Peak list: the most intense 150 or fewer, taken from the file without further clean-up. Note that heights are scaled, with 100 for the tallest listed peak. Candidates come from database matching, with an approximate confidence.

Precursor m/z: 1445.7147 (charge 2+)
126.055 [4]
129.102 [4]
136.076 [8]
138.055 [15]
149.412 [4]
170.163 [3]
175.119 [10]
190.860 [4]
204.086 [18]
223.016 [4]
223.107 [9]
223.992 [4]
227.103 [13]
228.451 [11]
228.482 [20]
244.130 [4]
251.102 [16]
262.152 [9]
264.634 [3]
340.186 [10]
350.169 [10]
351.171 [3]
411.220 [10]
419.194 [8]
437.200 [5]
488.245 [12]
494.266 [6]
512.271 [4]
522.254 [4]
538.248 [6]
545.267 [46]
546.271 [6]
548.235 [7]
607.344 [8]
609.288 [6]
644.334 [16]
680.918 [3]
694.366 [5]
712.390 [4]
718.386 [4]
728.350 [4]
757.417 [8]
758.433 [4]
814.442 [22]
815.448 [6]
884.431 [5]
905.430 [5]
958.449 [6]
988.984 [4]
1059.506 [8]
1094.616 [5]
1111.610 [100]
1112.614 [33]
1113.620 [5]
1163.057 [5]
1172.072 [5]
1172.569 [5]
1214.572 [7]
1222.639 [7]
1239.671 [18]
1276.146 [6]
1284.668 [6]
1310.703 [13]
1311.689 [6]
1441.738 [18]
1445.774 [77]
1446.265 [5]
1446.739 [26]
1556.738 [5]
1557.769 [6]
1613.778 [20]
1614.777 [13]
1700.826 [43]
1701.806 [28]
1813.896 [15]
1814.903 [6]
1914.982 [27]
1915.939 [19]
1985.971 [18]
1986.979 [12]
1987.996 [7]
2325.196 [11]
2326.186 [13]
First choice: SYVSEPELATLSGDMAQPSLGLVGPESR
Confidence: secure, 99%
Molecular formula: C124H200N32O45S
Monoisotopic mass: 2889.4066 Da
Precursor error: +2.9 ppm
Bond coverage: 20 of 27
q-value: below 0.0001
Protein match: Pleckstrin homology domain-containing family A member 7 (PLEKHA7, Q6IQ23)
Protein's organism: Homo sapiens
Measured neutral mass: 2889.415 Da
Order not fixed by the main ion series: S1-Y2, P6-L8, G13-D14, P18-L20, P25-E26
Peak annotations:
175.119 y1 +R
262.152 y2 +S
488.245 y4 +PE
545.267 y5 +G
644.334 y6 +V
757.417 y7 +L
814.442 y8 +G
1111.610 y11 +PSL
1239.671 y12 +Q
1310.703 y13 +A
1441.738 y14 +M
1613.778 y16 +GD
1700.826 y17 +S
1813.896 y18 +L
1914.982 y19 +T
1985.971 y20 +A
2325.196 y23 +PEL
251.102 b2 +SY
350.169 b3 +V
437.200 b4 +S
905.430 b8
1222.639 y12-NH3
419.194 b4-H2O
548.235 b5-H2O
958.449 b9-H2O
1059.506 b10-H2O
223.107 a2
227.103 int. EP
340.186 int. PEL
411.220 int. PELA
512.271 int. PELAT
136.076 Y immonium
351.171 b3 M+1
546.271 y5 M+1
815.448 y8 M+1
1112.614 y11 M+1
1113.620 y11 M+2
1614.777 y16 M+1
1814.903 y18 M+1
1986.979 y20 M+1
1987.996 y20 M+2
2326.186 y23 M+1

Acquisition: Sample: Homo sapiens. Peptides were generated by digestion with trypsin. MS instrument: Orbitrap Exploris 480 | fragmentation: HCD.